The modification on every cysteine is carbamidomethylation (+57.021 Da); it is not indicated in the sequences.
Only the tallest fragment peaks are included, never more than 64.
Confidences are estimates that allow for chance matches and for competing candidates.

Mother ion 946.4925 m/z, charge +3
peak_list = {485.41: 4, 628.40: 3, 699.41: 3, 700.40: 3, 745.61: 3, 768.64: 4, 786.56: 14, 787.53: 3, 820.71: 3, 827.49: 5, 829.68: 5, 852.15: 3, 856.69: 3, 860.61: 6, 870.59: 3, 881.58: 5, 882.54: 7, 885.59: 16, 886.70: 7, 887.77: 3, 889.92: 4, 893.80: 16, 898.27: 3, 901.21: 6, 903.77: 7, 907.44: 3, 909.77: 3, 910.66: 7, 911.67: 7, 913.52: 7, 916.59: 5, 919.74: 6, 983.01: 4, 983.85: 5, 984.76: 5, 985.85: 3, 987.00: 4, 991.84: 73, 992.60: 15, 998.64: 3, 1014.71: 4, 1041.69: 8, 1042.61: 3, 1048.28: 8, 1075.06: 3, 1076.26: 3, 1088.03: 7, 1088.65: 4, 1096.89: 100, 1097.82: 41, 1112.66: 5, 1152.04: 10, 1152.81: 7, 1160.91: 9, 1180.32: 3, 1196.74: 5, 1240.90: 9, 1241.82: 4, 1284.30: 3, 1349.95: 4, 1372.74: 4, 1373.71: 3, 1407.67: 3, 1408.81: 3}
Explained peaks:
- y8, 786.56
- y9, 885.59
- y11, 1041.69
- y12, 1112.66
- y14, 1372.74
- y16^2, 829.68
- y17^2, 893.80
- y19^2, 991.84
- y20^2, 1048.28
- y21^2, 1096.89
- y22^2, 1160.91
- y23^2, 1240.90
- y22-H2O^2 or y22-NH3^2, 1152.04
- y8 iso1, 787.53
- y9 iso1, 886.70
- y11 iso1, 1042.61
- y14 iso1, 1373.71
Possible peptides:
1) EEVCQPIPVKREPYAGVVSATPSAPR 99%
Matched intensity: 54%; Bonds covered: 12 of 25; From protein: Dihydropyrimidinase (DPYS, A0A8V0YK52); Organism: Gallus gallus; Observed mass: 2836.456 Da

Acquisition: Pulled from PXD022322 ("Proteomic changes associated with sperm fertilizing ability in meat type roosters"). The sample was obtained from Gallus gallus. Sample details: material: spermatozoa. Protein cleavage by trypsin. The measurements were made on LTQ Orbitrap Velos. Fragment m/z values are accurate only to about 0.5.